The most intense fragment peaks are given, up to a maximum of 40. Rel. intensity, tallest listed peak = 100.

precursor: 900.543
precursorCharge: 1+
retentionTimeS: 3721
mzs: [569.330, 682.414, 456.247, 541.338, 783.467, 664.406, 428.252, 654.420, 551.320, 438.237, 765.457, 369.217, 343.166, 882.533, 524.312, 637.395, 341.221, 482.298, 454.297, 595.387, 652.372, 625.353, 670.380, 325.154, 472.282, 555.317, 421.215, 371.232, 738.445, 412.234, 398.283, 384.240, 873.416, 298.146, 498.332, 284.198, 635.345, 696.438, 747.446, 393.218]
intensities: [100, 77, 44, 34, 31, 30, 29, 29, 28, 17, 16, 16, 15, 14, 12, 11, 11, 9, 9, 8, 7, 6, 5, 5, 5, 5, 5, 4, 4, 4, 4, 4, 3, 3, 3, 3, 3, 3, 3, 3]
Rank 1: SPTGLLLTV (confidence 0.60); else LDNLLLTV (confidence 0.35)
Observed mass: 899.536 Da
Peak identities (top candidate):
- 343.166: b4
- 456.247: b5
- 569.330: b6
- 682.414: b7
- 783.467: b8
- 325.154: b4-H2O
- 438.237: b5-H2O
- 551.320: b6-H2O
- 664.406: b7-H2O
- 765.457: b8-H2O
- 428.252: a5
- 541.338: a6
- 654.420: a7
- 882.533: prec-H2O
- 284.198: internal GLL
- 369.217: internal PTGL
- 482.298: internal PTGLL
- 595.387: internal PTGLLL

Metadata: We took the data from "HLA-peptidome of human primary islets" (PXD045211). Sample source (organism): Homo sapiens. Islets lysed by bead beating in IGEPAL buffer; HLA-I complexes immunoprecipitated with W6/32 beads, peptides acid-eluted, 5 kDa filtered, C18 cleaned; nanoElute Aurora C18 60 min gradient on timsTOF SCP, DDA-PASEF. The sample: material: pancreatic islets; clinical group: non-diabetic donor; treatment: none (untreated); extract: HLA class I-bound peptides (W6/32 immunoprecipitation). Enzyme: none (no digestion step). The mass spectrometer was timsTOF SCP.